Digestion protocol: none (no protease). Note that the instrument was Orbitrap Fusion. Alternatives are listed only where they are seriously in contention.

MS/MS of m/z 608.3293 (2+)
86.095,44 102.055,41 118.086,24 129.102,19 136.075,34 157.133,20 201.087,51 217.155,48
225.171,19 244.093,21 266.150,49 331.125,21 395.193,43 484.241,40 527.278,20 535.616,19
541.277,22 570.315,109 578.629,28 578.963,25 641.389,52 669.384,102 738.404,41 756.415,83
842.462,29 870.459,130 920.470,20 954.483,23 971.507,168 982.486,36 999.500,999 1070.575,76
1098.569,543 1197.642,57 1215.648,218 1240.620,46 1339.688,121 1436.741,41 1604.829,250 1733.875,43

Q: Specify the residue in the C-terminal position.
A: Valine, V.

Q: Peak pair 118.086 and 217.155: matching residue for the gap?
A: Gap of 99.069 observed, consistent with residue mass 99.068 for valine (V).

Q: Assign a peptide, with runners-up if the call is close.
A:
1. RLWNVSNEVV, 0.99

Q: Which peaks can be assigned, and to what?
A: y1 at 118.086 | y2 at 217.155 | b4 at 570.315 | b5 at 669.384 | b6 at 756.415 | b7 at 870.459 | b8 at 999.500 | b9 at 1098.569 | b6-18 at 738.404 | b9-17^2+ at 541.277 | a5 at 641.389 | a7 at 842.462 | a8 at 971.507 | a9 at 1070.575 | prec at 1215.648 | int. NE at 244.093 | int. SNE at 331.125 | Imm-L/I at 86.095 | Imm-E at 102.055

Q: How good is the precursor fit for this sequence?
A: Compared with the calculated m/z (608.3277), the error amounts to +2.7 ppm.

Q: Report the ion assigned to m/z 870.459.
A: m/z: 870.459 | Ion: b7 | Description: the first 7 residues (RLWNVSN), charge 1+

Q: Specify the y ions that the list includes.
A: y1 and y2.

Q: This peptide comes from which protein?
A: GATOR2 complex protein WDR24 (WDR24, Q96S15), residues 688 to 697.